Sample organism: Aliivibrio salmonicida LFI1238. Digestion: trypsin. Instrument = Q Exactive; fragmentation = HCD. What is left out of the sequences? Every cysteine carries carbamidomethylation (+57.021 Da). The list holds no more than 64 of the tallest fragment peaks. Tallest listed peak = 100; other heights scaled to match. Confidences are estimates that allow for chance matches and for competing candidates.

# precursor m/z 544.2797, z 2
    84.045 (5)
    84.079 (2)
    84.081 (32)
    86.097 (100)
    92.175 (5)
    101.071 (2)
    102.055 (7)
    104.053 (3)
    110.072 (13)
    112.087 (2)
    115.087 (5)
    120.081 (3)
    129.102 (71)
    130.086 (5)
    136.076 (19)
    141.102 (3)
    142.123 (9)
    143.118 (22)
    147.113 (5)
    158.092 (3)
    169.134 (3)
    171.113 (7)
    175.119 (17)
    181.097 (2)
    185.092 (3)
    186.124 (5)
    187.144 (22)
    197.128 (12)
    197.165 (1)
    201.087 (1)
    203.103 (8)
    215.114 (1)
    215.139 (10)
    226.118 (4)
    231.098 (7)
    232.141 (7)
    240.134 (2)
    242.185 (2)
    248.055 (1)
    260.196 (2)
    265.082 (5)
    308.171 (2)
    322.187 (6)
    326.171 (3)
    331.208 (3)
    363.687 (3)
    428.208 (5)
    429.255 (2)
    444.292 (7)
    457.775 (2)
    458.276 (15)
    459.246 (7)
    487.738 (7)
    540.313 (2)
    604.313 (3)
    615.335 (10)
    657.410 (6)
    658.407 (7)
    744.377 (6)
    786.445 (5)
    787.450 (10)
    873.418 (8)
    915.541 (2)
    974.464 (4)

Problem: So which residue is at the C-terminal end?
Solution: R, arginine.

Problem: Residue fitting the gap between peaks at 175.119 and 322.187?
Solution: With a residue mass of 147.068, phenylalanine (F) matches the gap of 147.068.

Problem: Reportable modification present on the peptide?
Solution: No.

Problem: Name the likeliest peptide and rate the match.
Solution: ITEEGVHFR
Probability correct: 0.99
Other possibilities: none

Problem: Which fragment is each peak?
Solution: imm. L/I (86.10), a2 (187.14), y1 (175.12), imm. H (110.07), b2-H2O (197.13), y5 (615.34), b2 (215.14), y7 (873.42), int. TE-CO (203.10), int. TE (231.10), y8^2 (487.74), imm. E (102.06), y3 (459.25), y6 (744.38), y2 (322.19), y7-H2O^2 (428.21), imm. E-H2O (84.05), y8 (974.46), y6-H2O^2 (363.69), b3-H2O (326.17), imm. F (120.08), y1-NH3 (158.09), y5^2 (308.17), imm. R-NH3 (112.09)

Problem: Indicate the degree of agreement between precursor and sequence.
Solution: The theoretical m/z is 544.2802, which gives an error of -0.9 ppm.

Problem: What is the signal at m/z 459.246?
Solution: At m/z 459.246 the ion is y3, which denotes the last 3 residues (HFR), charge 1+.

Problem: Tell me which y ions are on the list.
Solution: y1, y2, y3, y5, y6, y7 and y8.